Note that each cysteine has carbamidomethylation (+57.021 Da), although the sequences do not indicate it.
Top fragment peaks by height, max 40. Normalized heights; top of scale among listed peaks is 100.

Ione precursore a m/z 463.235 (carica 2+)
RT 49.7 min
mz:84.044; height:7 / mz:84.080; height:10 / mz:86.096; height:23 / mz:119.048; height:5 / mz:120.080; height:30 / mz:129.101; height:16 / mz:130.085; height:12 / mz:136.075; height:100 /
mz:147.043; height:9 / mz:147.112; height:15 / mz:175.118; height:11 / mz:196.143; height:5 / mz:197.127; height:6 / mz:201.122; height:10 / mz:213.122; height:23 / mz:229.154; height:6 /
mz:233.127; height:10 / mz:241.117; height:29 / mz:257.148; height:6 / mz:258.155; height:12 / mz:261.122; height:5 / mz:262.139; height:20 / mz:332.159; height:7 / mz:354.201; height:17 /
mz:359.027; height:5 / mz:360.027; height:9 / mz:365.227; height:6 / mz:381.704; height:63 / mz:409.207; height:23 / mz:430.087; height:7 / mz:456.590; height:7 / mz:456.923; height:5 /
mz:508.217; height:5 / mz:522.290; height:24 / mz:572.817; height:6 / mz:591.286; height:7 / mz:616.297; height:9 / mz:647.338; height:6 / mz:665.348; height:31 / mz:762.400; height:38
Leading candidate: YPE[Methyl]LFDK, 90%
Formula: C45H64N8O13
Monoisotopic mass: 924.4593 Da
Explained intensity: 80%
Order not shown by the fragments: none
Peak annotations: {"Imm-K-NH3": 84.080, "Imm-L/I": 86.096, "Imm-F": 120.080, "y1-H2O": 129.101, "y1-NH3": 130.085, "Imm-Y": 136.075, "y1": 147.112, "int. PE[Methyl]-CO": 213.122, "int. E[Methyl]L-CO": 229.154, "a2": 233.127, "int. PE[Methyl]": 241.117, "int. E[Methyl]L": 257.148, "b2": 261.122, "y2": 262.139, "int. PE[Methyl]L": 354.201, "y6^2+": 381.704, "y3": 409.207, "y4": 522.290, "int. PE[Methyl]LFD": 616.297, "y5-H2O": 647.338, "y5": 665.348, "y6": 762.400}

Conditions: The material is from Methanococcus maripaludis. The study identifies proteins that interact with the nickel metallochaperones HypA and HypB in the methanogen Methanococcus maripaludis. Strep-tagged HypA or HypB was overexpressed in M. maripaludis and affinity purified, and co-purifying proteins were identified by LC-MS/MS. Recorded for this sample: material: Strep-Tactin affinity-purified protein complexes. The protease here was trypsin. Data acquired on Orbitrap Fusion Lumos.